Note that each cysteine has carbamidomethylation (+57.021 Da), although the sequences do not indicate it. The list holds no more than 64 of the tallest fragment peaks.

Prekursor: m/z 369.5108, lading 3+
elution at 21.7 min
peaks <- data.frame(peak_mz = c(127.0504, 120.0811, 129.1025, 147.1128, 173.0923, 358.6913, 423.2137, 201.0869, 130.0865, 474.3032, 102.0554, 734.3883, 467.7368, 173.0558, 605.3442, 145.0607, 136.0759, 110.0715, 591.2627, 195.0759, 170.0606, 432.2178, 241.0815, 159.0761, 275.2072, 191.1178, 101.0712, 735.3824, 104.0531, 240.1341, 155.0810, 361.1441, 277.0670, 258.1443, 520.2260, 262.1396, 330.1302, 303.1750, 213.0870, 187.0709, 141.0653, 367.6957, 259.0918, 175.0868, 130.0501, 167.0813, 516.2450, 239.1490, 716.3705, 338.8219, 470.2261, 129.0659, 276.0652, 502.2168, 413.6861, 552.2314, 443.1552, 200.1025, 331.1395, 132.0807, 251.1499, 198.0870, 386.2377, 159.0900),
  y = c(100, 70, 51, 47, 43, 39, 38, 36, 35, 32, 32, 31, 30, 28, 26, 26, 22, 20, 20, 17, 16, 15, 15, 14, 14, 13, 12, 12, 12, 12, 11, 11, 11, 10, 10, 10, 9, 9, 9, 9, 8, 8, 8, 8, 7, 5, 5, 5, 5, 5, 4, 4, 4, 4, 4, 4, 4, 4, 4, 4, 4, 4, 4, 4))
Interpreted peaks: 147.1128 is y1; 275.2072 is y2; 474.3032 is y4; 605.3442 is y5; 303.1750 is y5^2+; 734.3883 is y6; 367.6957 is y6^2+; 432.2178 is y7^2+; 467.7368 is y8^2+; 173.0558 is b2; 129.1025 is y1-H2O; 130.0865 is y1-NH3; 386.2377 is y3-NH3; 716.3705 is y6-H2O; 358.6913 is y6-H2O^2+; 423.2137 is y7-H2O^2+; 516.2450 is y9-H2O^2+; 145.0607 is a2; 330.1302 is internal AEE; 101.0712 is imm Q; 102.0554 is imm E; 104.0531 is imm M
Assignment: GDAEEMAQKK
ID confidence: 99%
PTMs: none
Molecular formula: C44H75N13O18S
Theoretical neutral mass: 1105.5074 Da
Mass error: +2.9 ppm
Intensity explained: 46%
From protein: Band 4.1-like protein 2 (EPB41L2, O43491)
Residues: 127-136
Neutral mass: 1105.511 Da
Order not shown by the fragments: G1-D2, A7-Q8

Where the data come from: Organism of origin: Homo sapiens. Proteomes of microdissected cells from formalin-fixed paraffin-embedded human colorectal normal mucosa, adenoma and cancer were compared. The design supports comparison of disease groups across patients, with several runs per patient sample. Experimental condition: material: colorectal tissue, microdissected cells (FFPE); clinical group: adenoma. Cleaved with trypsin. Fragmentation was done with HCD.